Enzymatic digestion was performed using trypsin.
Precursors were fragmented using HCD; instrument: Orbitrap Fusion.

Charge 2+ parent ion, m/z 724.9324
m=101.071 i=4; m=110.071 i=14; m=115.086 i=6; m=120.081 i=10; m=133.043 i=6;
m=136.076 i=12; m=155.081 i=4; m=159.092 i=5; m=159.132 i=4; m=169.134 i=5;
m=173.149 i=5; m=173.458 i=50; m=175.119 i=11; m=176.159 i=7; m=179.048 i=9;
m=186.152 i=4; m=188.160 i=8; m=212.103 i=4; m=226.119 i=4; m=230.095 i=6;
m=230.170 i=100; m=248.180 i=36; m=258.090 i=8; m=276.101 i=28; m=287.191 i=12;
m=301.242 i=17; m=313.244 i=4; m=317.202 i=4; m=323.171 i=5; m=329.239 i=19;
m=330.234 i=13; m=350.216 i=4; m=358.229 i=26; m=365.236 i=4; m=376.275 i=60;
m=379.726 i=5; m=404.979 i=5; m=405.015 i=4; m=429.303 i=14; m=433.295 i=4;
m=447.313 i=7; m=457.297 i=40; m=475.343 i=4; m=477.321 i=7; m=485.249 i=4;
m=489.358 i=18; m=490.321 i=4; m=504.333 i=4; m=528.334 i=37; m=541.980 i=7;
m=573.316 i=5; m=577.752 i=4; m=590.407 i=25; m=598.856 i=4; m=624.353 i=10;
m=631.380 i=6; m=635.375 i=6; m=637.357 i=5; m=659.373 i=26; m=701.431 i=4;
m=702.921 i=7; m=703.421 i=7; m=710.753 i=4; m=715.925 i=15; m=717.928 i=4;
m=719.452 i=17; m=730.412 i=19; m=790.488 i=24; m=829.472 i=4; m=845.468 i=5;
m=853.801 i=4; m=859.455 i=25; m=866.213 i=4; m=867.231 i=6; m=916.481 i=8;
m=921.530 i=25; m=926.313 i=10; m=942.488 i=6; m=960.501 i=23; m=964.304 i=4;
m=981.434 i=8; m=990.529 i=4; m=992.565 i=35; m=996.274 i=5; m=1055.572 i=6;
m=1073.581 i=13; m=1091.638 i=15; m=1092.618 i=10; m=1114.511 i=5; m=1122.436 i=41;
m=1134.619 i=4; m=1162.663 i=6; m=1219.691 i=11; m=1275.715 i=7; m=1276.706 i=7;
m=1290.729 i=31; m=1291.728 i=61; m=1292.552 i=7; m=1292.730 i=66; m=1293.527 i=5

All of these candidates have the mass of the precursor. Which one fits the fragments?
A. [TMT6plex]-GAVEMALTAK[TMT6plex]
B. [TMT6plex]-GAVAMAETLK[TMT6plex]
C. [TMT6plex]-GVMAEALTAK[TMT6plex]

It's B: [TMT6plex]-GAVAMAETLK[TMT6plex].

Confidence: high
What each peak is: 230.17 whole tag, 287.19 b1+, 330.23 a2+, 358.23 b2+, 376.28 y1+, 429.30 a3+, 457.30 b3+, 489.36 y2+, 528.33 b4+, 590.41 y3+, 631.38 a5+, 659.37 b5+, 715.93 parent-H2O++, 719.45 y4+, 730.41 b6+, 790.49 y5+, 859.46 b7+, 921.53 y6+, 942.49 b8-H2O+, 960.50 b8+, 992.57 y7+, 1055.57 b9-H2O+, 1073.58 b9+, 1091.64 y8+, 1162.66 y9+